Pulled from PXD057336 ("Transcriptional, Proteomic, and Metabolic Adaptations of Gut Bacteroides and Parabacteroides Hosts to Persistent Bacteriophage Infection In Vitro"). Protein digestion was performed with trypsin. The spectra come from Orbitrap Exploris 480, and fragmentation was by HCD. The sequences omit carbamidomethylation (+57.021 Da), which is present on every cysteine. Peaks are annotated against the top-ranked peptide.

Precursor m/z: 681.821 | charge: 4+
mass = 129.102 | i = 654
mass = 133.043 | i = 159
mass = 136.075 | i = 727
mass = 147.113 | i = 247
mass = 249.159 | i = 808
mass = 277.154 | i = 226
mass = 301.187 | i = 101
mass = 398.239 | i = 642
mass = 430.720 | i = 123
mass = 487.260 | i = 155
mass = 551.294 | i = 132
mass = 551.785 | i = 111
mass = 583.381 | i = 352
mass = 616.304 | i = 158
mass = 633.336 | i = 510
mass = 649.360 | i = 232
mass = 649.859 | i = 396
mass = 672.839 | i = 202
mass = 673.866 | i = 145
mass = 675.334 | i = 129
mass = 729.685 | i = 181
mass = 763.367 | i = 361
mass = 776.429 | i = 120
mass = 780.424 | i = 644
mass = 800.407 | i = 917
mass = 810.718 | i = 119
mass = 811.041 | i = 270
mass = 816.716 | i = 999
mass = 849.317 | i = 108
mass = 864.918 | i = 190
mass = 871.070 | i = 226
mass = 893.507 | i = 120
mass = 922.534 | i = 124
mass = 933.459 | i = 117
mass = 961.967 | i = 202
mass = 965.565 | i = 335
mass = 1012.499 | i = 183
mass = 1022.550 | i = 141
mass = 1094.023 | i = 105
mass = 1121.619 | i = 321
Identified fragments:
  763.37 y_7
  430.72 y_8++ +P
  487.26 y_9++ +L
  551.79 y_10++ +E
  616.30 y_11++ +E
  672.84 y_12++ +I
  800.41 y_15++ +PGT
  864.92 y_16++ +E
  933.46 y_17++ +H
  961.97 y_18++ +G
  1012.50 y_19++ +T
  675.33 y_19+++
  1094.02 y_20++ +Y
  729.69 y_20+++
  816.72 y_22+++ +CT
  871.07 y_23+++ +Y
  277.15 b_2 +LY
  249.16 a_2
  133.04 imm C(cam)
  136.08 imm Y
Top candidate: LYCTYTGHEPGTIEELPSSGSNRR, probability 99%
Modified residues: only the fixed ones
Formula: C115H178N34O41S
Calculated monoisotopic mass: 2723.2609 Da
Explained intensity: 52%
Bonds covered: 14 of 23